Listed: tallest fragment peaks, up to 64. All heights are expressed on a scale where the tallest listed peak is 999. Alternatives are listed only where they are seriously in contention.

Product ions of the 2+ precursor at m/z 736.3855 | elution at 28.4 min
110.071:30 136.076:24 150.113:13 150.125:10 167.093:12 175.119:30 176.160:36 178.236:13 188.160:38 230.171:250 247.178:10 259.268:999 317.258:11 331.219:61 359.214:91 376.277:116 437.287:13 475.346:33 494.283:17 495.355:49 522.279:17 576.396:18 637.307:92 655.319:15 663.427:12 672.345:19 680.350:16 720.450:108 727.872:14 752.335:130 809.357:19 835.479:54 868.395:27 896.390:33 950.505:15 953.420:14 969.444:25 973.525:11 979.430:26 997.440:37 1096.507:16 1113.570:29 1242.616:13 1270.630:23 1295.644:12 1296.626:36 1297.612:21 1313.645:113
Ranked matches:
1) (tmt)-EYDDGSTVK(tmt), 99%
Modified residues: a TMT 6/10/11-plex tag on the N-terminus and a TMT 6/10/11-plex tag on K9 | Elemental formula: C58[13C]8H104N12[15N]2O23 | Theoretical neutral mass: 1470.7608 Da | Mass error: -2.9 ppm | Bond coverage: 8 of 8 | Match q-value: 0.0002 | Source protein: Carboxy-terminal processing protease CtpA (ctpA, O34666) | Observed mass: 1470.756 Da | Residues whose order the peaks leave open: none
Identified fragments: Imm-Y (136.076); tag ion (230.171); a1+ (331.219); b1+ (359.214); y1+ (376.277); y2+ (475.346); a2+ (494.283); b2+ (522.279); y3+ (576.396); b3+ (637.307); y4+ (663.427); y5+ (720.450); b4+ (752.335); b5+ (809.357); y6+ (835.479); a6+ (868.395); b6+ (896.390); y7+ (950.505); a7+ (969.444); b7-H2O+ (979.430); b7+ (997.440); b8+ (1096.507); y8+ (1113.570)

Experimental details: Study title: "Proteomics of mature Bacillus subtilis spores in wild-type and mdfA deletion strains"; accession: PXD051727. Sample species: Bacillus subtilis PY79. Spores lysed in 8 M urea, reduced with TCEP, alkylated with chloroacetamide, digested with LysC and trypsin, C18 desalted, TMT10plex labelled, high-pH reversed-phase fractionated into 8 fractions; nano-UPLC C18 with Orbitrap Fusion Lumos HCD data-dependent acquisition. Cleaved with trypsin.